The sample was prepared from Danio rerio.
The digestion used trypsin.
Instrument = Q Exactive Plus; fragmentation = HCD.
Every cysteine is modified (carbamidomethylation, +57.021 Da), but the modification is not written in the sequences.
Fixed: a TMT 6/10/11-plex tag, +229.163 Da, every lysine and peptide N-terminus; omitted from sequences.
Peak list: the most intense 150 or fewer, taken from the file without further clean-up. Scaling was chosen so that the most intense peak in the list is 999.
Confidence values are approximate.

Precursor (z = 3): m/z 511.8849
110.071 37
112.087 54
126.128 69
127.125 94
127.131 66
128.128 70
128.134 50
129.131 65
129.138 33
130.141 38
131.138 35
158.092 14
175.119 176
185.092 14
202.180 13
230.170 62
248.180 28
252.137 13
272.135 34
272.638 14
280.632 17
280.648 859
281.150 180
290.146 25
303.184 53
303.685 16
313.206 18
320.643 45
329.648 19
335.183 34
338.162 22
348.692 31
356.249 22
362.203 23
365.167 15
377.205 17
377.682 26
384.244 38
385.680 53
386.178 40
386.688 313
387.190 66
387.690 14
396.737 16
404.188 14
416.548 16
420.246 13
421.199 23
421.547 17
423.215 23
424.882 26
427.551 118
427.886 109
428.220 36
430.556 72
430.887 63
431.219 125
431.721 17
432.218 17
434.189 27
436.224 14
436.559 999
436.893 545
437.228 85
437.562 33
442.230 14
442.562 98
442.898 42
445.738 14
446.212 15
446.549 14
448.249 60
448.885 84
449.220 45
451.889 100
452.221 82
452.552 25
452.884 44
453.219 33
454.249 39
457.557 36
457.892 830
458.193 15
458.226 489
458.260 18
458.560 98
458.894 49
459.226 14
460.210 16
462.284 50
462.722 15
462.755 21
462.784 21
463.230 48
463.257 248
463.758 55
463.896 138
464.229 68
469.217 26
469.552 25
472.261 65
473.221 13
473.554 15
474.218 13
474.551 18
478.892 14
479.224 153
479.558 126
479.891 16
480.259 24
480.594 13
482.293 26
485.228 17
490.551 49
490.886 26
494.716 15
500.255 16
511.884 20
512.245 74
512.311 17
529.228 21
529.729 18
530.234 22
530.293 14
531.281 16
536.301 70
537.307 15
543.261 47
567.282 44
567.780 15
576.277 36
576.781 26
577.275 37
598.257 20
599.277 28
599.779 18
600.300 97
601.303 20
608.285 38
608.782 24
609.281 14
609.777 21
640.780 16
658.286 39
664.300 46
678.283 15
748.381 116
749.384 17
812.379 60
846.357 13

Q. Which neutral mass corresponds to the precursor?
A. In daltons, 1532.633, from (m/z − 1.00728) × 3.

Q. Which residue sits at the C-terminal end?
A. Arginine, R.

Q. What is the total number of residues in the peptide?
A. The peptide has 11 residues.

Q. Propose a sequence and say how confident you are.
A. M(+15.99)AM(+15.99)S(+79.97)PDGGRDR [99%]

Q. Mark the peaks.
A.
175.119 y1
290.146 y2
252.137 y4^2+
280.648 y5^2+
338.162 y6^2+
386.688 y7^2+
377.205 b1
158.092 y1-17
272.135 y2-18
543.261 y5-17
658.286 y6-17
329.648 y6-17^2+
377.682 y7-18^2+
421.199 y8-98^2+
494.716 y9-98^2+
530.234 y10-98^2+
384.244 b2-64
531.281 b3-64
664.300 b4-98
420.246 a2
567.282 a3
479.224 precursor-98^3+
490.551 precursor-64^3+
511.884 precursor^3+
386.178 int. DGGR
598.257 int. PDGGRD
112.087 imm. R-17
230.170 tag ion
126.128 tag reporter
127.125 tag reporter
127.131 tag reporter
128.128 tag reporter
128.134 tag reporter
129.131 tag reporter
129.138 tag reporter
130.141 tag reporter
131.138 tag reporter
281.150 y5^2+ isotope
387.190 y7^2+ isotope
387.690 y7^2+ 2nd isotope
479.558 precursor-98^3+ isotope
479.891 precursor-98^3+ 2nd isotope
490.886 precursor-64^3+ isotope